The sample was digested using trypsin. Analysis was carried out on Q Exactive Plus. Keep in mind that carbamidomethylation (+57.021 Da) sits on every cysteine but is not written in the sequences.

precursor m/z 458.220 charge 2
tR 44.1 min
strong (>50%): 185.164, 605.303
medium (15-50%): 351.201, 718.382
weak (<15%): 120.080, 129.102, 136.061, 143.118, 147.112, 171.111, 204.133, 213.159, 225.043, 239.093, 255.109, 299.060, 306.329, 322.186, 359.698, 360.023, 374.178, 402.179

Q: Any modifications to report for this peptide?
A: Yep: phosphorylation on S4.

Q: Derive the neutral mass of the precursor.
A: It comes to 914.425 Da, via (m/z − 1.00728) × 2.

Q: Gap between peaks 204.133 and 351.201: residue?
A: Here the gap is 147.068, a match for phenylalanine (F) with its residue mass of 147.068.

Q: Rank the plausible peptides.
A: VLGS[Phospho]GAFGK
Estimated probability: 99%

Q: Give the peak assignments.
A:
y7-H3PO4 605.303
a2 185.164
y8-H3PO4 718.382
y3 351.201
imm. F 120.080
y1-H2O 129.102
y2 204.133
b2 213.159
y8-H3PO4++ 359.698
LG-CO internal 143.118
y1 147.112
LG internal 171.111

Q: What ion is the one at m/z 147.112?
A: The annotation at m/z 147.112 is y1, which stands for the last residue (K), charge 1+.

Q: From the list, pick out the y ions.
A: y1, y2 and y3.

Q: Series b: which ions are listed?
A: b2.

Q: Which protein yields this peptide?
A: Receptor-type tyrosine-protein kinase FLT3 (FLT3, P36888), residues 615 to 623 (shared; other genes: 1).